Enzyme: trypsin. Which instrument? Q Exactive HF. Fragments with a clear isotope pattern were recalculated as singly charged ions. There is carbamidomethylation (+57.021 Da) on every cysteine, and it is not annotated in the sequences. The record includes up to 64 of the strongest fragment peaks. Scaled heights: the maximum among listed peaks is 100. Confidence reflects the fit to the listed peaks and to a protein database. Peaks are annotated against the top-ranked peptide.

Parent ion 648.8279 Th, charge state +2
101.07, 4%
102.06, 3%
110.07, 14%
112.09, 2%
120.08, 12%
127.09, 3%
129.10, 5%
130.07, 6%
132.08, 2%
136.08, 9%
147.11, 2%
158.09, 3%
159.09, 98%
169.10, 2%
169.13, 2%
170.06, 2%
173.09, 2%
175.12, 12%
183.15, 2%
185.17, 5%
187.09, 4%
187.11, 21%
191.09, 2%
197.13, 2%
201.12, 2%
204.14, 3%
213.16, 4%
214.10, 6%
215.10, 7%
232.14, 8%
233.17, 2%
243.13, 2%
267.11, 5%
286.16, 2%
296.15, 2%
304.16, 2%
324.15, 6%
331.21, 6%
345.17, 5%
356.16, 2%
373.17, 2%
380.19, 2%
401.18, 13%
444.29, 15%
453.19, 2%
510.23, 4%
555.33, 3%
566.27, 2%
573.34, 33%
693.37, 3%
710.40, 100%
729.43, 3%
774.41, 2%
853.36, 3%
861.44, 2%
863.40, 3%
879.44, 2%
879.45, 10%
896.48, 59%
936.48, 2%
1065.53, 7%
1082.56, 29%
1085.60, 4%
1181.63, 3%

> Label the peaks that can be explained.
175.12  y1 +R
232.14  y2 +G
331.21  y3 +V
444.29  y4 +I
573.34  y5 +E
710.40  y6 +H
896.48  y7 +W
1082.56  y8 +W
1181.63  y9 +V
215.10  b2 +DV
401.18  b3 +W
853.36  b6 +WHE
158.09  y1-NH3
555.33  y5-H2O
693.37  y6-NH3
879.44  y7-NH3
187.11  a2
185.17  internal-IV-CO
213.16  internal-IV
243.13  internal-EI
267.11  internal-HE
286.16  internal-VW
296.15  internal-WH-CO
324.15  internal-WH
345.17  internal-WW-CO
373.17  internal-WW
380.19  internal-HEI
453.19  internal-WHE
510.23  internal-WWH
566.27  internal-WHEI
102.06  E immonium
110.07  H immonium
112.09  R-NH3 immonium
159.09  W immonium

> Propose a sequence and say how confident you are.
DVWWHEIVGR, 0.99

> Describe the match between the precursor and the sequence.
Theoretical m/z 648.8278; mass error +0.1 ppm.

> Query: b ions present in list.
b2, b3 and b6.

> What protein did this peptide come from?
Acetyl-coenzyme A synthetase (acsA2, A0ABY3Z215), residues 253 to 262.